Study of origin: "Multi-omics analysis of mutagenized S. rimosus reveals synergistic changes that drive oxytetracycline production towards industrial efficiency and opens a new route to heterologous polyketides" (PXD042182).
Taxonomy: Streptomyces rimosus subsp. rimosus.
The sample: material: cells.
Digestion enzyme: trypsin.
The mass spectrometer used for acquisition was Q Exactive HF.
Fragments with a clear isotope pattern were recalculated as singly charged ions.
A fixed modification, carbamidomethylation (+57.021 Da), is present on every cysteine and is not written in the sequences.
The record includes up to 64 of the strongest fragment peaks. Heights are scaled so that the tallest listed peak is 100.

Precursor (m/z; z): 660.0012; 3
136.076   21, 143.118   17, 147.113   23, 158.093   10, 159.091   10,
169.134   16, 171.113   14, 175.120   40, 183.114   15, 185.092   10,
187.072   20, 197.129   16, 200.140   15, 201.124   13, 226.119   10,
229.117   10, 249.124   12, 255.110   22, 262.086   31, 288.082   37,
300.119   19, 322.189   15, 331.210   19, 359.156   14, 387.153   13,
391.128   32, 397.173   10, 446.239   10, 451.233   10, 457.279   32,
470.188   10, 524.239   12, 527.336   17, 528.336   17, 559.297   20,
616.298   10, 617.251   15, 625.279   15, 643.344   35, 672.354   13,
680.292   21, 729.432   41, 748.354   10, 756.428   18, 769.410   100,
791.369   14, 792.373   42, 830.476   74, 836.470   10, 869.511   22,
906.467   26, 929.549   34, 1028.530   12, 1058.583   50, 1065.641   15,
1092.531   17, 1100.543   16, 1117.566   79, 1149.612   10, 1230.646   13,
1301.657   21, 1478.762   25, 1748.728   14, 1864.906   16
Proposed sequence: IN[Deamidated]GDVTFLPNHPPEEAVK
Estimated probability: 0.98
Mods: deamidation on N2
Molecular formula: C89H136N22O29
Calculated mass: 1976.9844 Da
Error: -1.3 ppm
Explained intensity: 28%
Species: Streptomyces rimosus
Precursor neutral mass: 1976.982 Da
What each peak is: 769.410 y(7) | 1117.566 y(10) | 288.082 int. N[Deamidated]GD | 906.467 y(8) | 1478.762 y(13) | 147.113 y(1) | 1864.906 y(17) | 1100.543 y(10)-NH3 | 387.153 int. N[Deamidated]GDV | 672.354 y(6) | 201.124 a(2) | 1230.646 y(11) | 229.117 b(2) | 748.354 b(7)